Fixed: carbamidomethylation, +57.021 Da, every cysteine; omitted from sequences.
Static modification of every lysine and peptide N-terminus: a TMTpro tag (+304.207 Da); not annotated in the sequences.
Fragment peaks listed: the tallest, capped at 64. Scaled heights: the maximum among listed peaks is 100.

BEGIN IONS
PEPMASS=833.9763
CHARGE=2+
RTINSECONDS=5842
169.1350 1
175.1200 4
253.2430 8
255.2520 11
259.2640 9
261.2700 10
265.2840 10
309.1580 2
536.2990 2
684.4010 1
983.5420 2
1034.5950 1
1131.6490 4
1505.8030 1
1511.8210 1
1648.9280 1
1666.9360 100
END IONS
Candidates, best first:
- GSSPPGPVPEGLIR - strong, 90%
Modifications: only the fixed ones | Formula: C68[13C]7H124N18[15N]2O22 | Precursor mass error: +0.4 ppm | Share of listed intensity explained: 68% | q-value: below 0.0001
Fragment annotation: {"y1": 175.1200, "b3": 536.2990, "y6": 684.4010, "b8": 983.5420, "y10": 1034.5950, "y11": 1131.6490, "precursor": 1666.9360}

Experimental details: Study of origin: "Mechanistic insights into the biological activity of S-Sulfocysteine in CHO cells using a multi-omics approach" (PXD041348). Taxon: Cricetulus griseus. Sample details: run type: fraction series; strain: CHO-K1 GS; material: cells; extract: tryptic peptides, high pH reversed-phase fraction; fraction: fraction 3. The digestion used trypsin. The instrument in this experiment was timsTOF Pro.